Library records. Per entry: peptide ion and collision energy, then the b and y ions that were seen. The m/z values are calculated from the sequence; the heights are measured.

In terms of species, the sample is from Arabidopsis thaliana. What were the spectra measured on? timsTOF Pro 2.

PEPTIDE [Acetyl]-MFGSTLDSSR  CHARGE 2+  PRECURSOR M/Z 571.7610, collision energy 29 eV
mz:321.127 ab:62.89 "b2"
mz:349.183 ab:67.72 "y3"
mz:577.294 ab:77.44 "y5"
mz:678.342 ab:100.00 "y6"
mz:765.374 ab:34.67 "y7"
mz:822.395 ab:81.45 "y8"
mz:969.464 ab:92.72 "y9"

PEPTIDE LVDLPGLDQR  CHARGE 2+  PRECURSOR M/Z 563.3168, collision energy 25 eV
mz:303.178 ab:29.22 "y2"
mz:328.187 ab:55.37 "b3"
mz:441.271 ab:44.09 "b4"
mz:588.310 ab:46.66 "y5"
mz:685.363 ab:100.00 "y6"
mz:798.447 ab:53.32 "y7"
mz:913.474 ab:29.22 "y8"

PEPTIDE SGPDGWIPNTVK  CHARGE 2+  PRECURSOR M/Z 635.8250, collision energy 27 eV
mz:461.272 ab:58.11 "y4"
mz:558.325 ab:100.00 "y5"
mz:600.241 ab:53.91 "b6"
mz:671.409 ab:59.28 "y6"
mz:713.325 ab:29.35 "b7"
mz:857.488 ab:53.27 "y7"
mz:914.509 ab:66.46 "y8"
mz:1029.536 ab:27.54 "y9"
mz:1126.589 ab:44.31 "y10"

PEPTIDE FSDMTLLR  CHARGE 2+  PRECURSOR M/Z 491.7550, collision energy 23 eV
mz:350.135 ab:71.44 "b3"
mz:401.287 ab:76.71 "y3"
mz:502.335 ab:24.06 "y4"
mz:633.375 ab:75.93 "y5"
mz:748.402 ab:100.00 "y6"
mz:835.434 ab:54.88 "y7"

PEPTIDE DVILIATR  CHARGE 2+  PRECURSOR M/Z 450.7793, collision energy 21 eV
mz:328.187 ab:33.91 "b3"
mz:347.204 ab:39.45 "y3"
mz:441.271 ab:30.79 "b4"
mz:460.288 ab:40.14 "y4"
mz:573.372 ab:100.00 "y5"
mz:686.456 ab:53.27 "y6"

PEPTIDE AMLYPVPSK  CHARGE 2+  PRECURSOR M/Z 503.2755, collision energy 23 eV
mz:331.198 ab:65.43 "y3"
mz:527.319 ab:58.89 "y5"
mz:576.285 ab:100.00 "b5"
mz:690.382 ab:100.00 "y6"
mz:803.466 ab:44.85 "y7"

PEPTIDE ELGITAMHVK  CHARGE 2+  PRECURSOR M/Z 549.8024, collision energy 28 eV
mz:300.155 ab:69.48 "b3"
mz:514.281 ab:43.51 "y4"
mz:514.287 ab:39.60 "b5"
mz:585.318 ab:64.94 "y5"
mz:585.324 ab:55.18 "b6"
mz:686.365 ab:100.00 "y6"
mz:799.449 ab:93.51 "y7"
mz:856.471 ab:79.88 "y8"

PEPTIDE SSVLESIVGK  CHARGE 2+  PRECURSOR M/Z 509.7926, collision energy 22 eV
mz:274.140 ab:31.30 "b3"
mz:303.203 ab:91.16 "y3"
mz:416.287 ab:84.38 "y4"
mz:503.319 ab:100.00 "y5"
mz:516.266 ab:70.75 "b5"
mz:603.298 ab:39.45 "b6"
mz:632.361 ab:83.69 "y6"
mz:745.445 ab:73.49 "y7"
mz:844.514 ab:63.28 "y8"

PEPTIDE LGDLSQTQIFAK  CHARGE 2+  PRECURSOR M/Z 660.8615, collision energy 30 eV
mz:286.140 ab:33.08 "b3"
mz:365.218 ab:100.00 "y3"
mz:486.256 ab:66.94 "b5"
mz:707.409 ab:16.15 "y6"
mz:835.467 ab:70.02 "y7"
mz:922.499 ab:43.85 "y8"
mz:1103.573 ab:26.15 "b10"
mz:1174.610 ab:39.23 "b11"
mz:1207.632 ab:37.70 "y11"